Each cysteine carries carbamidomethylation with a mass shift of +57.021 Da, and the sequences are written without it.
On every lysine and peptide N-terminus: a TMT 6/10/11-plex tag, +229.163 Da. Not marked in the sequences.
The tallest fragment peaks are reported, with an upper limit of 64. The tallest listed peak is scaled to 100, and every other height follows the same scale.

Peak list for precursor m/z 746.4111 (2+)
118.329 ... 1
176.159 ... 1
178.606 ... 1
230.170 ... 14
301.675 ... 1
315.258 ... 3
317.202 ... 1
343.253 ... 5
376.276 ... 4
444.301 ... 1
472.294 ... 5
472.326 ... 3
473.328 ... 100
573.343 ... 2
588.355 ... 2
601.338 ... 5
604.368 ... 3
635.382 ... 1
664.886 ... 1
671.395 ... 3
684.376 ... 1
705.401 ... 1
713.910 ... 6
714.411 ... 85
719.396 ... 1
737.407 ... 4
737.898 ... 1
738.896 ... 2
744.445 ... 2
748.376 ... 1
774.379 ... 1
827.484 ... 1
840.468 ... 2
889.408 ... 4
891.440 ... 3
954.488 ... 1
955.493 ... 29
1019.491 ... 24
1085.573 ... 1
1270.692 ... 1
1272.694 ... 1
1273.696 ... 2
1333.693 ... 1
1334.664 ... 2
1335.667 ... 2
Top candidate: LEEM(+15.99)GVDPK
Estimated confidence: 99%
Modifications: oxidation on M4
Calculated monoisotopic mass: 1490.8056 Da
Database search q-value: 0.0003
Neutral mass: 1490.808 Da
Matched peaks:
- whole tag, 230.170
- a1, 315.258
- b1, 343.253
- y1, 376.276
- a2, 444.301
- b2, 472.294
- y2, 473.328
- a3, 573.343
- y3, 588.355
- b3, 601.338
- b4-CH4SO, 684.376
- precursor-CH4SO++, 714.411
- precursor-H2O++, 737.407
- precursor-NH3++, 737.898
- y5, 744.445
- b4, 748.376
- y6-CH4SO, 827.484
- b6-CH4SO, 840.468
- b7-CH4SO, 955.493
- b7, 1019.491
- y8-CH4SO, 1085.573

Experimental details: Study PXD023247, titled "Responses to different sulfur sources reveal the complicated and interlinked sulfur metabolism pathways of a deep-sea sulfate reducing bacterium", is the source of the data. Sample origin: Oceanidesulfovibrio marinus. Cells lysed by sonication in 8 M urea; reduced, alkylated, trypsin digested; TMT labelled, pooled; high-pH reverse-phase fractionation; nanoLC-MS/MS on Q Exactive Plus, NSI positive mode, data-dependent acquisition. Experimental condition: run type: fraction series; strain: CS1; material: cells. Digested with trypsin. Fragment spectra were generated by HCD and measured on Q Exactive Plus.